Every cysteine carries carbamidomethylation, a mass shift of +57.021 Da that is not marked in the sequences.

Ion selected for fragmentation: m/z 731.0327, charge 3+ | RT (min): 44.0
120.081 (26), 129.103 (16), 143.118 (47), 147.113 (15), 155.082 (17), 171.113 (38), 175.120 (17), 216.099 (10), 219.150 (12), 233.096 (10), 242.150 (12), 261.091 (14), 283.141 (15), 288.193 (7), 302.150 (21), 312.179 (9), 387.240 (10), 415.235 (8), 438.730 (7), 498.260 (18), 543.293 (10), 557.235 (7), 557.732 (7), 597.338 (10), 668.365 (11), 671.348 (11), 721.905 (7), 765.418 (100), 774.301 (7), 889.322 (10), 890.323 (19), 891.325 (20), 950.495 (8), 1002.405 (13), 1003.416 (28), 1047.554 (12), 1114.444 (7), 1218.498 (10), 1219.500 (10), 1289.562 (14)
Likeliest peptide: PGFLQQSQNSGPGQPAVWHR
Certainty: almost certain
Next best: -
PTMs: none
Elemental formula: C97H143N31O28
Error: +2.0 ppm
Taxon: Homo sapiens
Observed mass: 2190.076 Da
Residues the ladder does not order: P1-G2, S7-G11, G13-Q14, A16-V17
Fragment assignments:
120.081 26 immonium F
129.103 16 n/a
143.118 47 int. AV-CO
147.113 15 n/a
155.082 17 b2
171.113 38 int. AV
175.120 17 y1
216.099 10 int. QS
219.150 12 n/a
233.096 10 n/a
242.150 12 int. LQ
261.091 14 n/a
283.141 15 int. PGQ
288.193 7 n/a
302.150 21 b3
312.179 9 y2
387.240 10 a4
415.235 8 b4
438.730 7 y7-NH3++
498.260 18 y3
543.293 10 b5
557.235 7 n/a
557.732 7 n/a
597.338 10 n/a
668.365 11 y5
671.348 11 b6
721.905 7 n/a
765.418 100 y6
774.301 7 n/a
889.322 10 n/a
890.323 19 n/a
891.325 20 n/a
950.495 8 y8
1002.405 13 n/a
1003.416 28 n/a
1047.554 12 y9
1114.444 7 n/a
1218.498 10 n/a
1219.500 10 n/a
1289.562 14 n/a

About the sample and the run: The sample was obtained from Homo sapiens. Fragmented by HCD.